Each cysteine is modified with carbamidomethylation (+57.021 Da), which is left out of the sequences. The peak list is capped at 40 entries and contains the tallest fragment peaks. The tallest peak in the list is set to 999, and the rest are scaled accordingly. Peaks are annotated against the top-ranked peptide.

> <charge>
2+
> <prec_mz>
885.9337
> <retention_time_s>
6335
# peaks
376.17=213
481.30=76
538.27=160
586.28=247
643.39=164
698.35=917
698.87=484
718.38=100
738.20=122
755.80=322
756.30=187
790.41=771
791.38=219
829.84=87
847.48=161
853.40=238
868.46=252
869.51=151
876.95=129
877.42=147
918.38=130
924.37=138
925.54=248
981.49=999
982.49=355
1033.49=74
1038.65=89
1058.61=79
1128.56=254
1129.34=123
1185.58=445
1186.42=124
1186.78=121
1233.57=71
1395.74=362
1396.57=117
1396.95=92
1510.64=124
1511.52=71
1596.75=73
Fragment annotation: 538.27 = y4; 738.20 = y6; 853.40 = y7; 924.37 = y8; 981.49 = y9; 1128.56 = y10; 1185.58 = y11; 1395.74 = y13; 698.35 = y13++; 1510.64 = y14; 755.80 = y14++; 376.17 = b3; 586.28 = b5; 643.39 = b6; 790.41 = b7; 847.48 = b8; 918.38 = b9; 1033.49 = b10; 1233.57 = b12; 1596.75 = b15; 876.95 = precursor-H2O++; 791.38 = b7 isotope; 982.49 = y9 isotope; 1186.42 = y11 isotope; 1396.57 = y13 isotope; 1511.52 = y14 isotope
Likeliest peptide: IFDPLGFGADEASLYR, probability 99%
Calculated monoisotopic mass: 1769.8625 Da
Bonds covered: 10 of 15
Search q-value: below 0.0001
Protein: Chlorophyll a-b binding protein, chloroplastic (AB1Y20_000613, A0AB34K8J2)
Protein positions: 91-106
Organism: Prymnesium parvum

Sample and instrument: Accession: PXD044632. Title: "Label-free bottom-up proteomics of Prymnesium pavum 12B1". The analysed material came from Prymnesium parvum. Experimental condition: strain: 12B1; material: lyophilized cell pellet; extract: tryptic peptides (urea/SDS lysate). Digestion was done with trypsin. MS2 spectra: CID, acquired on Orbitrap Fusion. Low-resolution MS/MS; allow 0.5 m/z on fragment masses.